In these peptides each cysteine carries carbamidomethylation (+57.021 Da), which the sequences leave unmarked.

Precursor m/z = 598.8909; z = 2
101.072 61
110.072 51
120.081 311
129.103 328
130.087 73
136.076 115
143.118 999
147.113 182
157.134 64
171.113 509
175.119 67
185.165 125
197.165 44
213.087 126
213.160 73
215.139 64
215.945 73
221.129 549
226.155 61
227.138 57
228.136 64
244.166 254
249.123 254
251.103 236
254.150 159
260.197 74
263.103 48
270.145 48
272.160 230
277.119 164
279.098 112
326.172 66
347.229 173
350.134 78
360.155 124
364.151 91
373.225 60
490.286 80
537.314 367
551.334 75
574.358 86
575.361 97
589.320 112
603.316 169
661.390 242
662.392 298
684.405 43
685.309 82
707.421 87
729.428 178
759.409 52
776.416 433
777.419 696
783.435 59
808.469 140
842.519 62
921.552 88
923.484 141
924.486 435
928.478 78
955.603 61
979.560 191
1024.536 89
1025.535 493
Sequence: KLILPGLISSR (0.75)
Observed mass: 1195.767 Da
Fragment annotation:
175.12,y1
575.36,y5
729.43,y7
842.52,y8
955.60,y9

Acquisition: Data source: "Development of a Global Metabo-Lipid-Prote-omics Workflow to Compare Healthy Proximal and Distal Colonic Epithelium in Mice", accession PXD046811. The sample derives from Mus musculus. Sample details: genotype: wild type; health: healthy. Cleaved with trypsin. The instrument was Q Exactive HF-X, and the fragmentation method was HCD.